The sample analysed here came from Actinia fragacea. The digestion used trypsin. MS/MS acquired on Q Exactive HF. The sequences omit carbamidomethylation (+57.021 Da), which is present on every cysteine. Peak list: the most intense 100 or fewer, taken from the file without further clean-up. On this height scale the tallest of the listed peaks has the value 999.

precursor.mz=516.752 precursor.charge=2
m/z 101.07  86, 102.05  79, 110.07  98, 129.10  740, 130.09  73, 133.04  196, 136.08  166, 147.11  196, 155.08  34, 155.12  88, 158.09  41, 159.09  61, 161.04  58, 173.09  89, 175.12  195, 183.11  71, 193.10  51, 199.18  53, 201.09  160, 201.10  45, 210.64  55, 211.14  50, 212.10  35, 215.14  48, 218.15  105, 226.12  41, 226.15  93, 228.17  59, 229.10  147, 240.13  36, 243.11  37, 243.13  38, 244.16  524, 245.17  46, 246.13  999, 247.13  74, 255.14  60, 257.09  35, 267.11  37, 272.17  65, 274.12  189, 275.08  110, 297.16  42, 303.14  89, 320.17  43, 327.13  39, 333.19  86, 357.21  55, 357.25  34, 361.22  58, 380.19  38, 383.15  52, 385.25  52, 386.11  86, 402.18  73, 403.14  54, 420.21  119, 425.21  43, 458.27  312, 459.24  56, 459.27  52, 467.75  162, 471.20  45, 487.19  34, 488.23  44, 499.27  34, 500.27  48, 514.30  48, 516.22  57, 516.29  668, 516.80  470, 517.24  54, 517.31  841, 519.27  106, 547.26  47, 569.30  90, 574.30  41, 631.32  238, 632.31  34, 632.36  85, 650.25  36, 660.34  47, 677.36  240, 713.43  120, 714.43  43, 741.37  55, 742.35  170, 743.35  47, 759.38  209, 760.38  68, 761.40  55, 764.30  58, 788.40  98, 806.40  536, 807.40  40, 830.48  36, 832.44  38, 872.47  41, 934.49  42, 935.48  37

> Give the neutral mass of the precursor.
Take the m/z, subtract 1.00728, multiply what remains by 2, and you get 1031.489 Da.

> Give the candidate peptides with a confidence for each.
CLQGGCIPK, high

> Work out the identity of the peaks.
y1 = 147.11, y2 = 244.16, y3 = 357.25, y5 = 574.30, y6 = 631.32, y7 = 759.38, y7²⁺ = 380.19, y8 = 872.47, b2 = 274.12, b3 = 402.18, y1-H2O = 129.10, y1-NH3 = 130.09, y2-H2O = 226.15, y4-H2O = 499.27, y7-NH3 = 742.35, a1 = 133.04, a2 = 246.13, int(QGG) = 243.11, int(GGC) = 275.08, int(QGGC) = 403.14, Imm-Q = 101.07, y2 isotope = 245.17, a2 isotope = 247.13, y7 isotope = 760.38